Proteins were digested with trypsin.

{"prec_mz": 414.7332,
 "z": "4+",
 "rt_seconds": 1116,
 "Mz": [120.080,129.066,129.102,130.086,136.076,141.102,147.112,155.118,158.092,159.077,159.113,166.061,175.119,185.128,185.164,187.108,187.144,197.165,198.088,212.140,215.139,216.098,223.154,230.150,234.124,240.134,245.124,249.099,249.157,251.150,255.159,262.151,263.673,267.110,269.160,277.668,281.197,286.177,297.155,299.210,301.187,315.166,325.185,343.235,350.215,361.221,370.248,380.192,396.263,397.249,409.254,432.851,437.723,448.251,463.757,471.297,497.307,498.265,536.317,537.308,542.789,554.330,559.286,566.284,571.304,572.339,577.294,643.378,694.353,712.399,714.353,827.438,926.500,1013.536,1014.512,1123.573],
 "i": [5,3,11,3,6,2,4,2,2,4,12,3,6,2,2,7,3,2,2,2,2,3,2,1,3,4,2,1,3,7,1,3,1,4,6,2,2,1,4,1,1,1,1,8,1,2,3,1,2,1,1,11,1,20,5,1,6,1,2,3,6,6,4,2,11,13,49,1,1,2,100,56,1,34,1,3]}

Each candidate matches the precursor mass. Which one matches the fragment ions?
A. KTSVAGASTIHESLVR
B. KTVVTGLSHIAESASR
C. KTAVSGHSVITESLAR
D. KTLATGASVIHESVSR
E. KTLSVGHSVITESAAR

The answer is D, KTLATGASVIHESVSR.

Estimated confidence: very strong, 99%
Fragment matches: internal GA (129.066); y1-NH3 (158.092); internal TG (159.077); internal SV-CO (159.113); y1 (175.119); internal LA (185.128); internal SV (187.108); internal TL-CO (187.144); internal GAS-H2O (198.088); b2-H2O (212.140); internal TL (215.139); internal GAS (216.098); internal IH-CO (223.154); b2 (230.150); y2-NH3 (245.124); internal HE-H2O (249.099); b5-H2O^2 (249.157); internal IH (251.150); y2 (262.151); internal HE (267.110); b6-H2O^2 (277.668); internal TLA (286.177); internal GASV (315.166); b3 (343.235); y3 (361.221); internal IHE (380.192); b4-H2O (396.263); b4-NH3 (397.249); y4 (448.251); y8^2 (463.757); b5-H2O (497.307); y9-H2O^2 (498.265); y10^2 (542.789); b6-H2O (554.330); y5-H2O (559.286); y11^2 (571.304); b6 (572.339); y5 (577.294); b7 (643.378); b8-H2O (712.399); y6 (714.353); y7 (827.438); y8 (926.500); y9 (1013.536)